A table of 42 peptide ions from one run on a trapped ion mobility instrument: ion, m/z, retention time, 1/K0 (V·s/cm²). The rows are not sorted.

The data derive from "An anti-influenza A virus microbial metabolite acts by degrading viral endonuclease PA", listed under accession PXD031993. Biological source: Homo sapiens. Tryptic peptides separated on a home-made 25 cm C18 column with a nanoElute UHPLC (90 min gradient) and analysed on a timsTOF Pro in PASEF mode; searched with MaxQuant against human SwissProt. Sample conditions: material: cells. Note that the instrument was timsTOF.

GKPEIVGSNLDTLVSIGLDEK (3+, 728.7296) RT 70.6 min; 1/K0 = 0.924
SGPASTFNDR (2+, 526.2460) RT 12.1 min; 1/K0 = 0.857
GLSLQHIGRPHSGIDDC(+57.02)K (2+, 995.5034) RT 21.3 min; 1/K0 = 1.204
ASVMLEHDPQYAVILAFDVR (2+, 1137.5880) RT 78.3 min; 1/K0 = 1.315
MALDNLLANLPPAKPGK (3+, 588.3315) RT 68.3 min; 1/K0 = 0.864
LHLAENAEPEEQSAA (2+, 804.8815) RT 23.9 min; 1/K0 = 1.034
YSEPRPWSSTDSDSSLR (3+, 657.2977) RT 29.0 min; 1/K0 = 0.885
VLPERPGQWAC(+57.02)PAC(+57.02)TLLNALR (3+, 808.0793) RT 76.2 min; 1/K0 = 0.958
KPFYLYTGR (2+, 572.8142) RT 31.0 min; 1/K0 = 0.930
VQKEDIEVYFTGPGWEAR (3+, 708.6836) RT 59.1 min; 1/K0 = 0.897
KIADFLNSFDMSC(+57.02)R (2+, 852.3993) RT 64.1 min; 1/K0 = 1.090
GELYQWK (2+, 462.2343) RT 31.7 min; 1/K0 = 0.800
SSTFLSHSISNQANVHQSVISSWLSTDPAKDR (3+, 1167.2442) RT 57.0 min; 1/K0 = 1.270
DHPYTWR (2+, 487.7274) RT 15.8 min; 1/K0 = 0.840
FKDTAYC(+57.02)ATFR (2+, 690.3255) RT 24.4 min; 1/K0 = 0.985
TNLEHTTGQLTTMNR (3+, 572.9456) RT 21.7 min; 1/K0 = 0.835
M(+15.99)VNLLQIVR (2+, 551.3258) RT 61.5 min; 1/K0 = 0.869
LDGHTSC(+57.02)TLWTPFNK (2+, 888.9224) RT 51.0 min; 1/K0 = 1.116
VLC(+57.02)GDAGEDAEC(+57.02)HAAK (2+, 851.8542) RT 10.0 min; 1/K0 = 1.146
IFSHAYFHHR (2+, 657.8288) RT 10.7 min; 1/K0 = 0.989
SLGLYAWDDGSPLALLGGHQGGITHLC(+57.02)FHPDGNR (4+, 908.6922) RT 78.7 min; 1/K0 = 1.117
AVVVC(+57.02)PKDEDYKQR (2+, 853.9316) RT 11.5 min; 1/K0 = 1.092
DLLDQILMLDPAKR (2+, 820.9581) RT 86.0 min; 1/K0 = 1.158
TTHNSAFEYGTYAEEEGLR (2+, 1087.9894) RT 39.5 min; 1/K0 = 1.203
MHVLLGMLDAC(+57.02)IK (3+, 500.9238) RT 65.1 min; 1/K0 = 0.831
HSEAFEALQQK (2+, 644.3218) RT 19.2 min; 1/K0 = 0.954
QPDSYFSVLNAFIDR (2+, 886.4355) RT 86.1 min; 1/K0 = 1.114
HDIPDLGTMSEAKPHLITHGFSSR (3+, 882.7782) RT 41.6 min; 1/K0 = 1.047
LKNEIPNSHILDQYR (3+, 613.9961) RT 35.2 min; 1/K0 = 0.861
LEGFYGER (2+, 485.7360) RT 26.5 min; 1/K0 = 0.842
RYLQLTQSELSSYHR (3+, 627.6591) RT 31.5 min; 1/K0 = 0.929
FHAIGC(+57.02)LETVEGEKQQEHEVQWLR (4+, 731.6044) RT 46.3 min; 1/K0 = 0.992
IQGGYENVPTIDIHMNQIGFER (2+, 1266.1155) RT 64.6 min; 1/K0 = 1.339
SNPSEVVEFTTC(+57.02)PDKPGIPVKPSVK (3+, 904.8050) RT 45.1 min; 1/K0 = 1.047
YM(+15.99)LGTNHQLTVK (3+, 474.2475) RT 9.4 min; 1/K0 = 0.776
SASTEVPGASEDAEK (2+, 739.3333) RT 12.4 min; 1/K0 = 0.990
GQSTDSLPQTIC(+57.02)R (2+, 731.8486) RT 26.2 min; 1/K0 = 1.020
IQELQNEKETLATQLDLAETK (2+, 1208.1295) RT 50.3 min; 1/K0 = 1.313
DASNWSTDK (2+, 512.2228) RT 11.6 min; 1/K0 = 0.832
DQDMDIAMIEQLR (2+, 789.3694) RT 68.9 min; 1/K0 = 1.032
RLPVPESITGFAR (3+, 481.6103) RT 50.3 min; 1/K0 = 0.833
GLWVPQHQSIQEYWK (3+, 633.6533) RT 55.3 min; 1/K0 = 0.840